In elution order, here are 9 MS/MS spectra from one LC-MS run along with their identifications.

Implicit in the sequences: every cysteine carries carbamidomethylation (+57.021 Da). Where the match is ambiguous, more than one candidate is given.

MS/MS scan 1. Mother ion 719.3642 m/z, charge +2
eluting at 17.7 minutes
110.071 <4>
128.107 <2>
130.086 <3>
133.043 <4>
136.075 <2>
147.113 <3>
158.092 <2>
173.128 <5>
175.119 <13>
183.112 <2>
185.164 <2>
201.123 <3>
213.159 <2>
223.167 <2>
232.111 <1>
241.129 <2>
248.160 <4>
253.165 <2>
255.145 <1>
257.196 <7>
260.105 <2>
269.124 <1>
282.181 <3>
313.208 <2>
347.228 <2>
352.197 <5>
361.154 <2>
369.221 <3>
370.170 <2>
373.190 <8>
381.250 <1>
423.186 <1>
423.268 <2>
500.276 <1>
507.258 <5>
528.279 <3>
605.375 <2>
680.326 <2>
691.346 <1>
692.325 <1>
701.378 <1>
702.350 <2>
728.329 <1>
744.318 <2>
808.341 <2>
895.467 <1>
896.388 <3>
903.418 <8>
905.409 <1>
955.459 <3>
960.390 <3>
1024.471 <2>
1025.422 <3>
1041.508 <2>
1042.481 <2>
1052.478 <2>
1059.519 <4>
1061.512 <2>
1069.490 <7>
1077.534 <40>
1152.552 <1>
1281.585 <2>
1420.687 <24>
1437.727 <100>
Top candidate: REQEANLNNPPR (90%)
Mods: none; Error: +1.3 ppm; Protein: Ras-related protein Rab-13 (G4LXZ3); Position in protein: 179-190; Precursor neutral mass: 1436.714 Da; Stretches of unproven order: Q3-E4, A5-N6, L7-N8
Peak labels: 175.119: y1 | 1069.490: b9 | 352.197: y3-NH3 | 955.459: b8 | 369.221: y3 | 1052.478: b9-NH3 | 1281.585: y11 | 158.092: y1-NH3 | 895.467: y8 | 269.124: b2-NH3 | 728.329: b6 | 1152.552: y10 | 255.145: y2-NH3

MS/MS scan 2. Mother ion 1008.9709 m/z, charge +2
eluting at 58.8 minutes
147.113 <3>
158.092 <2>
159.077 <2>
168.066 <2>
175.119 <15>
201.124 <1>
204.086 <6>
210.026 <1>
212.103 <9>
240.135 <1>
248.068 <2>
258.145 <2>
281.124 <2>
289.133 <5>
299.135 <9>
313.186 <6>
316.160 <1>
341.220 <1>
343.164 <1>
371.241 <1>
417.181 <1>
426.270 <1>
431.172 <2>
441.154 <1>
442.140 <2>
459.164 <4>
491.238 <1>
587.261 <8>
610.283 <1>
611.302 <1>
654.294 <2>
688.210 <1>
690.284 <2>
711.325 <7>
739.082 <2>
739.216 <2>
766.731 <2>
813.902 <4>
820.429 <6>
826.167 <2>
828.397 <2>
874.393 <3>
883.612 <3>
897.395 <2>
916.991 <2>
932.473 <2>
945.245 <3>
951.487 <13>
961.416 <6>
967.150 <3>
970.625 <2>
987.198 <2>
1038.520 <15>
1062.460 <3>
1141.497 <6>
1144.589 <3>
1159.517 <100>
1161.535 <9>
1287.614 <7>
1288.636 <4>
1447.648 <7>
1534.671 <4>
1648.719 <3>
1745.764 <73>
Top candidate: SAIPNSCKPTSYGYGCVR (99%)
Mods: only the fixed ones; Error: +3.9 ppm; Protein: Tetraspanin (A0A3Q0KUF7); Position in protein: 160-177; Precursor neutral mass: 2015.927 Da; Stretches of unproven order: S1-A2, G15-V17
Peak labels: 1159.517: y10 | 1745.764: y15 | 175.119: y1 | 299.135: internal PNS | 212.103: internal PN | 587.261: internal PNSCK | 711.325: y6 | 1447.648: y12 | 1287.614: y11 | 961.416: y8 | 1141.497: y10-H2O | 289.133: internal CK | 1534.671: y13 | 459.164: internal PNSC | 1648.719: y14 | 874.393: y7 | 1062.460: y9 | 159.077: b2 | 158.092: y1-NH3 | 654.294: y5 | 248.068: internal SC | 281.124: internal PNS-H2O | 491.238: y4

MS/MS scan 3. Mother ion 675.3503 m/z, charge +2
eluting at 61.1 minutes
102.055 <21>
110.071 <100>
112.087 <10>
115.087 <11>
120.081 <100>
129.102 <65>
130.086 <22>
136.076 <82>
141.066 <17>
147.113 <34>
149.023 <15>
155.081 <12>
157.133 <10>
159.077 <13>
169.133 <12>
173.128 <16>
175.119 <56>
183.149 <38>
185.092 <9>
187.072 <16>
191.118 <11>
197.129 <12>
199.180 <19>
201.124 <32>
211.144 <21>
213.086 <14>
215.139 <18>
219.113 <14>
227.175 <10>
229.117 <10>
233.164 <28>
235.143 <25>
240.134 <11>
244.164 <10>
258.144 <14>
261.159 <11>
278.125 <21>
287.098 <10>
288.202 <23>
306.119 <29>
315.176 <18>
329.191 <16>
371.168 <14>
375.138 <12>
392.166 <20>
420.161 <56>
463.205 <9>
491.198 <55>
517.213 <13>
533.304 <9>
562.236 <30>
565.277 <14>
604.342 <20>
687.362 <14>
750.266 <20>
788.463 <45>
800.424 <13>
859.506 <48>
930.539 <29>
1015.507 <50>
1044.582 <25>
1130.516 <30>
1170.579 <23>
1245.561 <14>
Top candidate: [-17.0265]-QGHNAALAASLASR (99%)
Mods: cyclisation to pyroglutamate on the N-terminus; Error: +1.0 ppm; Protein: Rab-related GTP-binding protein (G4VK66); Position in protein: 195-208; Precursor neutral mass: 1348.686 Da; Stretches of unproven order: Q1-H3, L7-A8, S10-S13
Peak labels: 110.071: imm. H | 420.161: b4 | 175.119: y1 | 491.198: b5 | 859.506: y9 | 788.463: y8 | 562.236: b6 | 306.119: b3 | 930.539: y10 | 1044.582: y11 | 278.125: a3 | 604.342: y6 | 392.166: a4 | 315.176: y3-H2O | 141.066: a2 | 329.191: y7-H2O++ | 112.087: imm. R-NH3 | 533.304: y5 | 463.205: a5

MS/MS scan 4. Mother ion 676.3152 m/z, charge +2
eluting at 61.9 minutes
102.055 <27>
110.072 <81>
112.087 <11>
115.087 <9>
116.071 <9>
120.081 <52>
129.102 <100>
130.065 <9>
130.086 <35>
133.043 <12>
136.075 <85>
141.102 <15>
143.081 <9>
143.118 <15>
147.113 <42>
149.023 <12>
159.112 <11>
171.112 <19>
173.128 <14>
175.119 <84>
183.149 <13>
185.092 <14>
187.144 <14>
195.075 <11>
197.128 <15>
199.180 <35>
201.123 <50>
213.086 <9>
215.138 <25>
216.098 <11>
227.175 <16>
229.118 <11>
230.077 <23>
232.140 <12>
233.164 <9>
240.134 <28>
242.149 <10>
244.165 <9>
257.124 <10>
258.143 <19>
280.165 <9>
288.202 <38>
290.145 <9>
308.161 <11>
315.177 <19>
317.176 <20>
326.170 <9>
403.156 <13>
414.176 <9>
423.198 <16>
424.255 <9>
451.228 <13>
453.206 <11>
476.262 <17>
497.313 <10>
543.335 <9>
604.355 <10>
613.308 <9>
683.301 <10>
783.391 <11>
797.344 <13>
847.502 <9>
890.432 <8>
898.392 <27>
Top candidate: [-17.0265]-QTLQTNTEYDR (90%)
Mods: cyclisation to pyroglutamate on the N-terminus; Error: +7.9 ppm; Precursor neutral mass: 1350.616 Da; Stretches of unproven order: Q1-T2, T7-E8
Peak labels: 136.075: imm. Y | 175.119: y1 | 898.392: y7 | 102.055: imm. E | 185.092: a2 | 797.344: y6 | 112.087: imm. R-NH3 | 195.075: b2-H2O | 453.206: y3 | 308.161: b3-H2O | 683.301: y5 | 213.086: b2 | 290.145: y2 | 326.170: b3

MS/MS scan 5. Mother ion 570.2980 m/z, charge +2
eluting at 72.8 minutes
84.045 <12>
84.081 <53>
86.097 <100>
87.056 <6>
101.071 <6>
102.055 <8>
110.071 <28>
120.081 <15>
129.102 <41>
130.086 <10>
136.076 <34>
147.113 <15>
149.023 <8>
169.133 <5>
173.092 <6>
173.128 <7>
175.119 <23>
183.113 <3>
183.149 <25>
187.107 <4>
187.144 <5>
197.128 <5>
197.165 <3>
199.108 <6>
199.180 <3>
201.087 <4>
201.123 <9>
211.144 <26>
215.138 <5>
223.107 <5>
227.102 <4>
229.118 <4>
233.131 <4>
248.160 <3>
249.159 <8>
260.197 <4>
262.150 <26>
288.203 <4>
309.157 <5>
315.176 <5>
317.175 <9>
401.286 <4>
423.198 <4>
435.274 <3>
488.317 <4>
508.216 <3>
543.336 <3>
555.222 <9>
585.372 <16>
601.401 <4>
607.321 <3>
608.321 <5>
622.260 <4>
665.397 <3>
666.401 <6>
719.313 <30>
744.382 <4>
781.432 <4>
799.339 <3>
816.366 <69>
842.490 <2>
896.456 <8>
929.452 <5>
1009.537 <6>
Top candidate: LPIPPNMDSR (99%)
Mods: none; Error: +0.8 ppm; Protein: Protein kinase (A0A3Q0KIA3); Position in protein: 446-455; Precursor neutral mass: 1138.581 Da; Stretches of unproven order: L1-P2, M7-D8
Peak labels: 86.097: imm. L/I | 816.366: y7 | 719.313: y6 | 211.144: b2 | 262.150: y2 | 183.149: a2 | 175.119: y1 | 555.222: internal PPNMD | 87.056: imm. N | 309.157: internal PPN | 929.452: y8 | 622.260: y5 | 799.339: y7-NH3 | 508.216: y4

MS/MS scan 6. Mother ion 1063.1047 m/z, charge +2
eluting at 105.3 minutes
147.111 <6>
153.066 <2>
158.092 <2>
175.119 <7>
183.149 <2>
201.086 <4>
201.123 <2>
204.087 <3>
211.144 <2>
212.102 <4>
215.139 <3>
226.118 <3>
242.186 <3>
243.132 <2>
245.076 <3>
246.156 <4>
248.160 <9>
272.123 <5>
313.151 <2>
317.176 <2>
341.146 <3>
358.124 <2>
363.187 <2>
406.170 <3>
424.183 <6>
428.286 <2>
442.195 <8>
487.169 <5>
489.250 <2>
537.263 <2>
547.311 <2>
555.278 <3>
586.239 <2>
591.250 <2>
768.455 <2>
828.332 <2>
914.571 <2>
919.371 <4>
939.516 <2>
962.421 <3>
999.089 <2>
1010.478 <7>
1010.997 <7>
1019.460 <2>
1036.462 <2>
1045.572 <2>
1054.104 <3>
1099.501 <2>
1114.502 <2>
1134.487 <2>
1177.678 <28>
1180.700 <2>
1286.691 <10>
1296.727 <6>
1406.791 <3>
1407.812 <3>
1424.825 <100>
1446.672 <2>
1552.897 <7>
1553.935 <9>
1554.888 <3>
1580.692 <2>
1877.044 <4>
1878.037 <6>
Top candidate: EAASTLKPFPRPIGIALDTK (90%)
Mods: none; Error: +0.3 ppm; Protein: Pyruvate kinase (A0A3Q0KH21); Position in protein: 108-127; Precursor neutral mass: 2124.195 Da; Stretches of unproven order: E1-A2, S4-L6, P8-F9, P10-I15, A16-L17
Peak labels: 1424.825: y13 | 248.160: y2 | 442.195: b5-H2O | 1552.897: y14 | 147.111: y1 | 1878.037: b18 | 272.123: b3 | 201.086: b2 | 1054.104: parent-H2O++ | 242.186: internal LK | 555.278: b6-H2O | 215.139: internal TL | 1406.791: y13-H2O | 1407.812: y13-NH3 | 341.146: b4-H2O | 1180.700: y11 | 939.516: b18++ | 768.455: y14-NH3++ | 211.144: internal PI | 363.187: y3 | 547.311: y5 | 183.149: internal PI-CO

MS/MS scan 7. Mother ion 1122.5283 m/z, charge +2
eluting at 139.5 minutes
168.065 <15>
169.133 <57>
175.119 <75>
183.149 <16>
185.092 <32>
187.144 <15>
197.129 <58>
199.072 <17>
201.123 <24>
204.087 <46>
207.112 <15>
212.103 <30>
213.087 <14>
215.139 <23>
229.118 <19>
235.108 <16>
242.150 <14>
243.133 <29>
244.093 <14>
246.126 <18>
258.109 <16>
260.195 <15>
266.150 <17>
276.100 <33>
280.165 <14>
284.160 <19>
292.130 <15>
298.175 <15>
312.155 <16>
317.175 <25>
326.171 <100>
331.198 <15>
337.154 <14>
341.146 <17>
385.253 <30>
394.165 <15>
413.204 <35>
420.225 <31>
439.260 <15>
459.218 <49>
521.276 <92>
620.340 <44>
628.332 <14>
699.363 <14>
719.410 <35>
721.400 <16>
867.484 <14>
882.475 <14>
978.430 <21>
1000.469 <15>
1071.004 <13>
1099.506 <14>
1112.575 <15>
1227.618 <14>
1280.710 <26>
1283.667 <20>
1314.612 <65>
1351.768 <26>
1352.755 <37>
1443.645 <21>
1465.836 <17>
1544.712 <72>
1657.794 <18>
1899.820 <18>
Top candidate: SSSPVELTESDTEYVVTCIK (99%)
Mods: only the fixed ones; Error: -4.2 ppm; Protein: Coatomer subunit gamma (G4V6J3); Position in protein: 659-678; Precursor neutral mass: 2243.042 Da; Stretches of unproven order: S1-E6, S10-D11, T12-E13, I19-K20
Peak labels: 326.171: internal PVE | 521.276: y4 | 1544.712: y13 | 1314.612: y11 | 620.340: y5 | 413.204: internal SPVE | 719.410: y6 | 420.225: y3 | 1443.645: y12 | 284.160: internal SPV | 1657.794: y14 | 266.150: internal SPV-H2O | 341.146: b4-H2O | 260.195: y2 | 1112.575: y9 | 882.475: y7 | 244.093: b3-H2O

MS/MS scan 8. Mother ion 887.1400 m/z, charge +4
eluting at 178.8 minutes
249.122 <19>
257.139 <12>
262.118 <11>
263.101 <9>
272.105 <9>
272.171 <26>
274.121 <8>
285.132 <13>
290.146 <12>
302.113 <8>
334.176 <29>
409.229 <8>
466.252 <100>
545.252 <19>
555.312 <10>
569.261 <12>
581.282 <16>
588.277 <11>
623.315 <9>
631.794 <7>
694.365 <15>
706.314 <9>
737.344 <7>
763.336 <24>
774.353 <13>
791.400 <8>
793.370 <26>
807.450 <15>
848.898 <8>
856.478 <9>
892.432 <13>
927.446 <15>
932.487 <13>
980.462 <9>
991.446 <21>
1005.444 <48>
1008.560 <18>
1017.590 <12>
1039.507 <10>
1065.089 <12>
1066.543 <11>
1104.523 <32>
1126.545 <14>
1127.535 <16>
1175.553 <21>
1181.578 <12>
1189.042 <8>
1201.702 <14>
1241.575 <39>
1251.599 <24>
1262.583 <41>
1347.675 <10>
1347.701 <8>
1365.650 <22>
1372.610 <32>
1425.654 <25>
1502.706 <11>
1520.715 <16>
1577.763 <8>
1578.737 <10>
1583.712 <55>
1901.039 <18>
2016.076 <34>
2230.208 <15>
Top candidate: GIYVWDVEGNCYMDFLSAYSAVNQGHCHPR (90%)
Mods: only the fixed ones; Error: -2.2 ppm; Precursor neutral mass: 3544.531 Da; Stretches of unproven order: G1-Y3, V4-F15, S17-A18, N23-Q24, P29-R30
Peak labels: 1583.712: y14 | 1005.444: y8 | 1262.583: y11 | 1104.523: y9 | 334.176: b3 | 272.171: y2 | 1425.654: y12 | 763.336: y6 | 1175.553: y10 | 285.132: y4++ | 569.261: y4 | 588.277: y10++ | 706.314: y5 | 409.229: y3 | 848.898: y15++ | 631.794: y11++

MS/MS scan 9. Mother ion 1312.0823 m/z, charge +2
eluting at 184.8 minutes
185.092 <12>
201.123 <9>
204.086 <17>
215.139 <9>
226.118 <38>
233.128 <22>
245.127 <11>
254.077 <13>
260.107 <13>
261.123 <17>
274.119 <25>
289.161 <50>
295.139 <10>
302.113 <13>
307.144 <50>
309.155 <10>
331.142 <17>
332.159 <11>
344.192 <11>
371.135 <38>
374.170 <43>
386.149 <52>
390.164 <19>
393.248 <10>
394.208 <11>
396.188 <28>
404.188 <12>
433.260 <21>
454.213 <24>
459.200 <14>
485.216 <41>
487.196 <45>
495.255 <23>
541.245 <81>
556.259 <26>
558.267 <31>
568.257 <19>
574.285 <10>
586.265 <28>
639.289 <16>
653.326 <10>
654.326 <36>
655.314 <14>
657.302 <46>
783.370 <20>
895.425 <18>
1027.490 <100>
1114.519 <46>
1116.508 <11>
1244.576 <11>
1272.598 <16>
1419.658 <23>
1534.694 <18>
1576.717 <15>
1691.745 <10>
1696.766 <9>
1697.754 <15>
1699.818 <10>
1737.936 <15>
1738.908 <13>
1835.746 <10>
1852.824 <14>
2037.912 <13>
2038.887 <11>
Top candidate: TPQCVALYDFNAESPFELSFCK (90%)
Mods: only the fixed ones; Error: -10.3 ppm; Protein: Sh3-containing grb2-like protein 1 (Endophilin II) (A0A3Q0KKB5); Position in protein: 294-315; Precursor neutral mass: 2622.150 Da; Stretches of unproven order: T1-C4, L7-E13, P15-F16, C21-K22
Peak labels: 1027.490: y8 | 541.245: y4 | 386.149: internal PQC | 307.144: y2 | 1114.519: y9 | 657.302: b6 | 487.196: b4 | 374.170: internal PFE | 485.216: internal PQCV | 654.326: y5 | 558.267: a5 | 586.265: b5 | 454.213: y3 | 783.370: y6 | 568.257: b5-H2O | 331.142: internal CVA | 639.289: b6-H2O | 459.200: a4 | 2037.912: y17 | 332.159: internal SPF | 309.155: b3-H2O | 574.285: internal PFELS

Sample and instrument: Organism(s): Schistosoma mansoni. The sample: material: male head; time: adult, 45 days after mouse infection; sex: male. Protease: trypsin.